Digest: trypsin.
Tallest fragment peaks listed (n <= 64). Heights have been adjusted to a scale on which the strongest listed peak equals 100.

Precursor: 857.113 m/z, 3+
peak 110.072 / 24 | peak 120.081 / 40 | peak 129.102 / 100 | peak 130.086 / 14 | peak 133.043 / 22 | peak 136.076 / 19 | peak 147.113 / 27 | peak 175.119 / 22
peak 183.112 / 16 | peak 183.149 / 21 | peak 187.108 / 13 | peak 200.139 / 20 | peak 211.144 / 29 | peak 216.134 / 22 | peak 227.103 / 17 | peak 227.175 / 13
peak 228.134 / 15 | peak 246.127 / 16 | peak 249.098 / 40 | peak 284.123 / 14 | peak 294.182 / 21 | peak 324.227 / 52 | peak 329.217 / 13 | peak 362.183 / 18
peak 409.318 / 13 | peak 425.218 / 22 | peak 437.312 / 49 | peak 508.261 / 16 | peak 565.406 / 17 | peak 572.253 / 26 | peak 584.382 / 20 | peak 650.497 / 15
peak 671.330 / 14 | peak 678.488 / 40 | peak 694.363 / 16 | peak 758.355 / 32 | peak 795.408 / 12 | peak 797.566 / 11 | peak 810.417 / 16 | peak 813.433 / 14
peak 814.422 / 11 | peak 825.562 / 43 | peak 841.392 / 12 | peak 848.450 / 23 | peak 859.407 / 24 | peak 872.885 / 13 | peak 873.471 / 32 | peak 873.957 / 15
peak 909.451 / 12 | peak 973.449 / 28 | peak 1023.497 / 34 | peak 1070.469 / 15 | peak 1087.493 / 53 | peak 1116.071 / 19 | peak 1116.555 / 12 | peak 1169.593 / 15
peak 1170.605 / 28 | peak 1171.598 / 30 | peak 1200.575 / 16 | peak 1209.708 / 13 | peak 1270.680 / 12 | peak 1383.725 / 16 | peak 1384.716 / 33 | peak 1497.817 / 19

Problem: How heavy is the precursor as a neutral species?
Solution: Using (m/z − 1.00728) × 3, the mass is 2568.317 Da.

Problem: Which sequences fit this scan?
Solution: KLPILIFPEGTC(+57.02)INNTSVM(+15.99)MFK [0.95]

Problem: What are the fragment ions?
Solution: 120.081 [F immonium] | 129.102 [y1-H2O] | 130.086 [y1-NH3] | 133.043 [C(cam) immonium] | 147.113 [y1] | 284.123 [internal PEG] | 294.182 [y2] | 324.227 [internal LPI] | 425.218 [y3] | 437.312 [internal LPIL] | 508.261 [y4-CH4SO] | 565.406 [b5] | 572.253 [y4] | 584.382 [internal PILIF] | 650.497 [a6] | 671.330 [y5] | 678.488 [b6] | 694.363 [y6-CH4SO] | 758.355 [y6] | 795.408 [y7-CH4SO] | 797.566 [a7] | 825.562 [b7] | 841.392 [y7-H2O] | 859.407 [y7] | 872.885 [y15++] | 909.451 [y8-CH4SO] | 973.449 [y8] | 1023.497 [y9-CH4SO] | 1070.469 [y9-NH3] | 1087.493 [y9] | 1116.071 [y19++] | 1200.575 [y10] | 1209.708 [b11]

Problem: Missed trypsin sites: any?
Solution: Yes, 1; the enzyme did not cut after K1.

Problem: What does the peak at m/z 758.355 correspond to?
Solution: The m/z 758.355 peak is y6, meaning the last 6 residues (SVMMFK), charge 1+.